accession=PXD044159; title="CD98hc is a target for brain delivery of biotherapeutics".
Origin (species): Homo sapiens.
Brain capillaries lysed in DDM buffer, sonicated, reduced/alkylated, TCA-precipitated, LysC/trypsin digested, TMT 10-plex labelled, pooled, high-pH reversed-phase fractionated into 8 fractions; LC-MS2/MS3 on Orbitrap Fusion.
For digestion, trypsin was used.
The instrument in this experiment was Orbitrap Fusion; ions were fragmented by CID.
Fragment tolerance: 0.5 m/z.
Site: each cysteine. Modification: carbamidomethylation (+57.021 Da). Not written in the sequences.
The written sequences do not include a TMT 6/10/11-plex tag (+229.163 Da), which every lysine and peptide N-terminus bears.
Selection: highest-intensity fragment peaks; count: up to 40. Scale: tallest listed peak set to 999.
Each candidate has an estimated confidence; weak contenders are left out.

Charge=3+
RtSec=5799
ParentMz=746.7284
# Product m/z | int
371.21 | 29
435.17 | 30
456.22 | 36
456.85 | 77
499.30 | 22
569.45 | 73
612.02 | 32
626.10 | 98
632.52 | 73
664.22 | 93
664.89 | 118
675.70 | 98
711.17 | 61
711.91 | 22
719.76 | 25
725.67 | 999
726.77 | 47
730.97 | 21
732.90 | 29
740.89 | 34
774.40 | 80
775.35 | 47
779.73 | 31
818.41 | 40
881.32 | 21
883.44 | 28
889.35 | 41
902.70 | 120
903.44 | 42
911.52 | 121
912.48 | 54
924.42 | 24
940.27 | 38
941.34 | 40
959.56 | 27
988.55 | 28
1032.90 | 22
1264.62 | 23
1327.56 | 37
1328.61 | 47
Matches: {"GIVFQHPEIVAHMDLM(+15.99)R": "fairly high, 95%"}
Mods: oxidation on M16
Formula: C97[13C]4H161N26[15N]O26S2
Calculated monoisotopic mass: 2237.1652 Da
Mass error: -0.8 ppm
Explained intensity: 36%
Residues the ladder does not order: G1-V3, F4-Q5, P7-E8, H12-D14, L15-R17
Peak annotations:
ion	m/z
y3	435.17
y6	818.41
y7	889.35
y8	988.55
y11	1327.56
y12(2+)	732.90
b3	499.30
b5	774.40
b6	911.52
b6(2+)	456.22
b8(2+)	569.45
b9(2+)	626.10
b10(2+)	675.70
b14(2+)	902.70
y5-17 or y11(2+)	664.22
b5 isotope	775.35
b6 isotope	912.48